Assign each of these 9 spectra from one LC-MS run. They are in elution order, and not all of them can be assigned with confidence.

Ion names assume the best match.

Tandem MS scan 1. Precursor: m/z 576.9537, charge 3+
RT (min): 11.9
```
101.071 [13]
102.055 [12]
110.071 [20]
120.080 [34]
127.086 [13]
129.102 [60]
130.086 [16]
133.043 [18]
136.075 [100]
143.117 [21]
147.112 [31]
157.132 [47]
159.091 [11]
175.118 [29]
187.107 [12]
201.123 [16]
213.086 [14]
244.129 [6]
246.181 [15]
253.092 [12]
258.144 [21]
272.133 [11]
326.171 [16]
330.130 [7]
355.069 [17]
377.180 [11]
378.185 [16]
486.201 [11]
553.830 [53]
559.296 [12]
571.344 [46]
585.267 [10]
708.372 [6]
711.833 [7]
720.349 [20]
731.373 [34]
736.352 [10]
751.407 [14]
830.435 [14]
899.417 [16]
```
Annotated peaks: 147.11 is y1; 246.18 is y2; 571.34 is y5; 731.37 is y6; 830.44 is y7; 736.35 is b6; 899.42 is b7; 129.10 is y1-H2O; 130.09 is y1-NH3; 326.17 is internal PDI; 486.20 is internal C(+57.02)PDI; 102.06 is imm E; 133.04 is imm C(cam); 136.08 is imm Y
Leading candidate: VKEQ(+0.98)YSYVC(+57.02)PDIVK - highly likely, 85%
Intensity explained: 47% | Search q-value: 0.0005 | Measured neutral mass: 1727.839 Da | Stretches of unproven order: V1-S6, P10-I12

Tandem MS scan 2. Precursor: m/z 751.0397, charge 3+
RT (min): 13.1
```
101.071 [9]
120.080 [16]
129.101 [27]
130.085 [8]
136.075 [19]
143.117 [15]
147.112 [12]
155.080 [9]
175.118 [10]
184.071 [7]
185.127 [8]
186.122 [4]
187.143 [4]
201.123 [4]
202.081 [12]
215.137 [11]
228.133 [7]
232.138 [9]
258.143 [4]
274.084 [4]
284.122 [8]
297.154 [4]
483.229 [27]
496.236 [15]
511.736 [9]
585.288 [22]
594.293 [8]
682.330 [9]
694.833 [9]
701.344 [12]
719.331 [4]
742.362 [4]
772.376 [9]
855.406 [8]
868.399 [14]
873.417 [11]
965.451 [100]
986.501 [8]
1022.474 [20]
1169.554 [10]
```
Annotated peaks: 147.11 is y1; 496.24 is y4; 682.33 is y6; 868.40 is y8; 965.45 is y9; 483.23 is y9 2+; 186.12 is b2; 701.34 is b6; 772.38 is b7; 873.42 is b8; 986.50 is b9; 594.29 is b11 2+; 129.10 is y1-H2O; 130.09 is y1-NH3; 258.14 is y2-H2O; 297.15 is b3-H2O; 855.41 is b8-H2O; 1169.55 is b11-H2O; 585.29 is b11-H2O 2+; 155.08 is internal PG; 184.07 is internal NS-H2O; 185.13 is internal LA; 187.14 is internal TL-CO; 201.12 is internal SL; 202.08 is internal NS; 215.14 is internal TL; 228.13 is internal LN; 284.12 is internal PGE; 136.08 is imm Y
Leading candidate: GKEE(+57.02)SLATLNSVPGESVYGEK - about even, 45%; else GKE(+57.02)ESLATLNSVPGESVYGEK - less likely, 20%; else (+57.02)-GKEESLATLNSVPGESVYGEK - less likely, 5%
Measured neutral mass: 2250.097 Da

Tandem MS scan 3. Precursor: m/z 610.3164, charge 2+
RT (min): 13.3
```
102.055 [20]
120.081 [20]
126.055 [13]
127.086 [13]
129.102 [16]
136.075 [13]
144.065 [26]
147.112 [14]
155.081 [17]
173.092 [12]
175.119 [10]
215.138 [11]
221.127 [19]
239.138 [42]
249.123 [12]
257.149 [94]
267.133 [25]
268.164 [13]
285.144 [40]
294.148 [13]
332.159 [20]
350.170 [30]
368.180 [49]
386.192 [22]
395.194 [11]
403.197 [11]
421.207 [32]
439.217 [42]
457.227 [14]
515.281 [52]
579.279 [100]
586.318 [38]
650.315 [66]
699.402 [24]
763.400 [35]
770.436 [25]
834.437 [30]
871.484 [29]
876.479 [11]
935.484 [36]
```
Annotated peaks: 147.11 is y1; 294.15 is y2; 395.19 is y3; 579.28 is y5; 650.32 is y6; 763.40 is y7; 834.44 is y8; 935.48 is y9; 285.14 is b2; 386.19 is b3; 457.23 is b4; 129.10 is y1-H2O; 515.28 is y5-CH4SO; 586.32 is y6-CH4SO; 699.40 is y7-CH4SO; 770.44 is y8-CH4SO; 871.48 is y9-CH4SO; 267.13 is b2-H2O; 368.18 is b3-H2O; 439.22 is b4-H2O; 144.07 is a1; 257.15 is a2; 155.08 is internal TA-H2O; 173.09 is internal TA; 215.14 is internal LT; 102.06 is imm E
Leading candidate: (+42.01)-ELTALAPSTM(+15.99)K - highly likely, 85%
Intensity explained: 77% | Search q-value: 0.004 | Measured neutral mass: 1218.618 Da | Stretches of unproven order: E1-L2, P7-S8

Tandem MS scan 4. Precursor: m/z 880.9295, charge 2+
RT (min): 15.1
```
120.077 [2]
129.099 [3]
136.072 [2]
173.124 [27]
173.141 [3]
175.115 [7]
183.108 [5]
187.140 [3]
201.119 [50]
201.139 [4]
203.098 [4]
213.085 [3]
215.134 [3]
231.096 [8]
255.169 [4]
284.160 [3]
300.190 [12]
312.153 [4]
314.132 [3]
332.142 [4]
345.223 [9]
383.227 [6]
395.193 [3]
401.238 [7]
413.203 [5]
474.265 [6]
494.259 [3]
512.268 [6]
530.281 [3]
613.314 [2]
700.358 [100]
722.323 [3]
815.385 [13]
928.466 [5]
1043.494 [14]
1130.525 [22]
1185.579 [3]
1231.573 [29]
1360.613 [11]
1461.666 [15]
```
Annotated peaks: 345.22 is y3; 474.27 is y4; 700.36 is y6; 815.39 is y7; 928.47 is y8; 1043.49 is y9; 1130.53 is y10; 1231.57 is y11; 1360.61 is y12; 1461.67 is y13; 300.19 is b3; 401.24 is b4; 530.28 is b5; 722.32 is y13-H2O 2+; 383.23 is b4-H2O; 512.27 is b5-H2O; 613.31 is b6-H2O; 213.09 is internal DP; 231.10 is internal TE; 314.13 is internal TET-H2O; 332.14 is internal TET
Leading candidate: SLVTETSS(+27.99)LDPEEGIR - highly likely, 90%
Intensity explained: 67% | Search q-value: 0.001 | Measured neutral mass: 1759.844 Da | Stretches of unproven order: S1-V3, P11-E12, G14-R16

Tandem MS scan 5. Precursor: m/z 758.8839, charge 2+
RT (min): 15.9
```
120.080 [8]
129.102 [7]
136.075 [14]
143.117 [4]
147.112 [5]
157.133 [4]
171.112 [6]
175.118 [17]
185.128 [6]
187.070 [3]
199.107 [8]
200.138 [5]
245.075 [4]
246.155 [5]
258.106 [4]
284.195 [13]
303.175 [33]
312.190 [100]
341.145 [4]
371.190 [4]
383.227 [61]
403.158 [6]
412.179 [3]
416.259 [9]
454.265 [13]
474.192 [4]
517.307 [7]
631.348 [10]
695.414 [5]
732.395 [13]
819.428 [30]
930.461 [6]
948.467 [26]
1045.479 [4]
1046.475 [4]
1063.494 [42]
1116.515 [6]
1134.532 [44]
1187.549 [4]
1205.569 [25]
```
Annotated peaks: 175.12 is y1; 246.16 is y2; 303.18 is y3; 416.26 is y4; 517.31 is y5; 631.35 is y6; 732.40 is y7; 819.43 is y8; 948.47 is y9; 1063.49 is y10; 1134.53 is y11; 1205.57 is y12; 199.11 is b2; 312.19 is b3; 383.23 is b4; 454.27 is b5; 930.46 is y9-H2O; 1045.48 is y10-H2O; 1046.48 is y10-NH3; 1116.52 is y11-H2O; 1187.55 is y12-H2O; 171.11 is a2; 284.20 is a3; 157.13 is internal LA-CO; 185.13 is internal LA; 187.07 is internal AD; 245.08 is internal DE; 258.11 is internal AAD; 371.19 is internal LAAD
Leading candidate: (+27.99)-GILAADESTNTIGAR - highly likely, 90%
Intensity explained: 89% | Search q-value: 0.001 | Measured neutral mass: 1515.753 Da | Stretches of unproven order: G1-I2

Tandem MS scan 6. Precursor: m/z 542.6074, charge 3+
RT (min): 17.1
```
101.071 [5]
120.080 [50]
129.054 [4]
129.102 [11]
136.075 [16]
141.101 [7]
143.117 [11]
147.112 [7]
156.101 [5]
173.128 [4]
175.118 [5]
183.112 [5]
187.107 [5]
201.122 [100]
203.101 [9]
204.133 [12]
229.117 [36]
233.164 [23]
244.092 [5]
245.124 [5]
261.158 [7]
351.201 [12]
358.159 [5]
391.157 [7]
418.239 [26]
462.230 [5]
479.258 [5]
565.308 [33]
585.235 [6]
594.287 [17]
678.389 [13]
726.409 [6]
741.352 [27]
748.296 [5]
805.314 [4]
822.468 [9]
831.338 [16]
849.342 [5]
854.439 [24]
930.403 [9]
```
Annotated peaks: 175.12 is y1; 418.24 is y4; 565.31 is y5; 678.39 is y6; 585.24 is b4; 748.30 is b5; 849.34 is b6; 245.12 is y2-NH3; 831.34 is b6-H2O; 930.40 is b7-H2O; 120.08 is imm F; 136.08 is imm Y
Leading candidate: EH(+57.02)NFYTVLFGVSR - less likely, 35%; else E(+57.02)HNFYTVLFGVSR - less likely, 20%; else (+57.02)-EHNFYTVLFGVSR - less likely, 15%
Measured neutral mass: 1624.800 Da

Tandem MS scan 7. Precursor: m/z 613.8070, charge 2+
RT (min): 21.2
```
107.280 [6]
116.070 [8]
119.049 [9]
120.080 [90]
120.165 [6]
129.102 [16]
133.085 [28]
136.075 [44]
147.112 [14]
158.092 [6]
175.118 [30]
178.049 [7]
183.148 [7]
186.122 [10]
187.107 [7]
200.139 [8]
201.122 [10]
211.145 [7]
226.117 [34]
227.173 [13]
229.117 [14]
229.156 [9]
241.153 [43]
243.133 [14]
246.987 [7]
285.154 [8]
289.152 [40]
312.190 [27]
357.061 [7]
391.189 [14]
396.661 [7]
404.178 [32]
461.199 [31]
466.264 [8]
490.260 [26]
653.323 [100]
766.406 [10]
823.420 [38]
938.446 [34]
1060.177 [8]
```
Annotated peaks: 175.12 is y1; 391.19 is y3; 490.26 is y4; 653.32 is y5; 766.41 is y6; 823.42 is y7; 938.45 is y8; 289.15 is b2; 404.18 is b3; 461.20 is b4; 158.09 is y1-NH3; 187.11 is internal VS; 201.12 is internal LD-CO; 229.12 is internal LD; 120.08 is imm F; 136.08 is imm Y
Leading candidate: (+27.99)-FLDGIYVSER - highly likely, 85%
Intensity explained: 63% | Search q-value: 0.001 | Measured neutral mass: 1225.599 Da | Stretches of unproven order: F1-L2, S8-E9

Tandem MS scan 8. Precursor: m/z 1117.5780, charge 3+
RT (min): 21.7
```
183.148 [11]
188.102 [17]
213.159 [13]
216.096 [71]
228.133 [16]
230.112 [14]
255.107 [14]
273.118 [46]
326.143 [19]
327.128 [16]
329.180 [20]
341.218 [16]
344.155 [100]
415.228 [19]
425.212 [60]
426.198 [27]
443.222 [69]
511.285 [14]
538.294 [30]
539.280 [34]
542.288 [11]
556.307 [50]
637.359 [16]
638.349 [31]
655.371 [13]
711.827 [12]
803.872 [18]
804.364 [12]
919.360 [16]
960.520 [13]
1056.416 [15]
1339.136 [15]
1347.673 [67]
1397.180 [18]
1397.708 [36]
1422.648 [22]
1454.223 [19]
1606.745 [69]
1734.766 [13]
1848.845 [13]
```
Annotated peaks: 425.21 is y3; 919.36 is y7; 1422.65 is y12; 711.83 is y12 2+; 1606.75 is y14; 803.87 is y14 2+; 1347.67 is y24 2+; 1397.18 is y25 2+; 216.10 is b2; 273.12 is b3; 344.16 is b4; 443.22 is b5; 556.31 is b6; 655.37 is b7; 1339.14 is y24-NH3 2+; 255.11 is b3-H2O; 326.14 is b4-H2O; 327.13 is b4-NH3; 426.20 is b5-NH3; 538.29 is b6-H2O; 539.28 is b6-NH3; 637.36 is b7-H2O; 638.35 is b7-NH3; 1454.22 is b28-NH3 2+; 188.10 is a2; 415.23 is a5; 213.16 is internal VI; 228.13 is internal GAV; 230.11 is internal TGA; 329.18 is internal TGAV; 341.22 is internal GAVI
Leading candidate: NTGAVIVPISLSTTFLQPSPGVLHSEYDYSR picked at isotope +2 - highly likely, 90%
Intensity explained: 87% | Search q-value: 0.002 | Measured neutral mass: 3349.712 Da (M+2 peak) | Stretches of unproven order: N1-T2, P8-Q17, P18-S19, P20-H24, S25-D28, Y29-R31

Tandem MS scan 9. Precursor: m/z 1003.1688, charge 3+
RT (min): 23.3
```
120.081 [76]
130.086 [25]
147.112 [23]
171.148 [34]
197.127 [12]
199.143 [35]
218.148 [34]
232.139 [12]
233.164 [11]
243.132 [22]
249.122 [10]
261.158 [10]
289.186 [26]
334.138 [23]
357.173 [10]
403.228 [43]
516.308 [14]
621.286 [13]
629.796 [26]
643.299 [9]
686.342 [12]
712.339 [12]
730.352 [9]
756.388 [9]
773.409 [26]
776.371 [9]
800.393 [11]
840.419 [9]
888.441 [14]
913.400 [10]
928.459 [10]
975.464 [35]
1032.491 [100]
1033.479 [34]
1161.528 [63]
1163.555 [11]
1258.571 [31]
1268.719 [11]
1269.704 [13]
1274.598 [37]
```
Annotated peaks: 147.11 is y1; 218.15 is y2; 289.19 is y3; 403.23 is y4; 516.31 is y5; 773.41 is y7; 888.44 is y8; 975.46 is y9; 1032.49 is y10; 1161.53 is y11; 1274.60 is y12; 199.14 is b2; 800.39 is b8; 928.46 is b9; 1258.57 is b12; 130.09 is y1-NH3; 756.39 is y7-NH3; 712.34 is b7-NH3; 171.15 is a2; 233.16 is internal FL-CO; 243.13 is internal EI; 249.12 is internal TF; 261.16 is internal FL; 357.17 is internal NEI; 120.08 is imm F
Leading candidate: VVESNSLAQSNEILTFLEGSDEQLNAAK picked at isotope +1 - almost certain, 99%
Intensity explained: 77% | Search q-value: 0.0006 | Measured neutral mass: 3006.485 Da (M+1 peak) | Stretches of unproven order: E3-A8, S10-E12, I13-F16, E22-Q23

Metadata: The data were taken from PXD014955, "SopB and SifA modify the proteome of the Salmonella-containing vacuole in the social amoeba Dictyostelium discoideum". Species in the dataset: Dictyostelium discoideum and Salmonella enterica subsp. enterica serovar Typhimurium str. 14028S. The sample: fraction: gel slice 6. Proteins were digested with trypsin. The peptide ions were fragmented by HCD; the mass spectrometer was Q Exactive.